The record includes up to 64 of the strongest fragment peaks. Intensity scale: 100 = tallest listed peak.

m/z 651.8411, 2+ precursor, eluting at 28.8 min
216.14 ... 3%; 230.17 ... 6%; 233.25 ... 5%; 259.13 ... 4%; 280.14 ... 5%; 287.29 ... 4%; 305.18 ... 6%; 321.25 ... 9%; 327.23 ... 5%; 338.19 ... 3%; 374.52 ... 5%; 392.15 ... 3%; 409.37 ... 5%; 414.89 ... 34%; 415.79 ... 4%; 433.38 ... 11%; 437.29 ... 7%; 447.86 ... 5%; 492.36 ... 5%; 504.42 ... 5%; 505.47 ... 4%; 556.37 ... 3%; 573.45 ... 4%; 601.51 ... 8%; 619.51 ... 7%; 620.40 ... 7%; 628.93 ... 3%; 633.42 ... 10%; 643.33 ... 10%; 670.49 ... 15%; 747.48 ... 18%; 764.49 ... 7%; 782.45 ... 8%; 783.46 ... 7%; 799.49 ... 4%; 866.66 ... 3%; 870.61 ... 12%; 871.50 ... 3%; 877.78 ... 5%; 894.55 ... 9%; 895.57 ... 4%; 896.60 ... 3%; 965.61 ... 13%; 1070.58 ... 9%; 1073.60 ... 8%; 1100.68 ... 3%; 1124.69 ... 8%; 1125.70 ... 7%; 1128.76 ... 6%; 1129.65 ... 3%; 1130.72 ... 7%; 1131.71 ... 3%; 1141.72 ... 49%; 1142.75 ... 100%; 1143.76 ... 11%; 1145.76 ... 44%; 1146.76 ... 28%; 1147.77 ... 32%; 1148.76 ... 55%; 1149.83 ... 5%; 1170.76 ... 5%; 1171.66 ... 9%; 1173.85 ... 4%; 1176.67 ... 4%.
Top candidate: [+304.2071]-QAENFAYR
Match probability: 99%
Elemental formula: C52[13C]7H88N14[15N]2O17; Share of listed intensity explained: 21%; Bond coverage: 7 of 7; Precursor neutral mass: 1301.668 Da
Labelled peaks:
  747.48 b4
  670.49 y5
  965.61 b6
  870.61 y7
  433.38 b1
  633.42 b3
  321.25 y2-NH3
  894.55 b5
  782.45 y6-NH3
  1128.76 b7
  504.42 b2
  409.37 y3
  895.57 b5 M+1
  799.49 y6
  338.19 y2
  556.37 y4
  1129.65 b7 M+1
  1100.68 a7
  871.50 y7 M+1

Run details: The biological material was derived from Homo sapiens. The digest was prepared with trypsin. How were the spectra acquired? On Orbitrap Eclipse, using HCD. The fragment scans are low resolution (about ±0.5 m/z).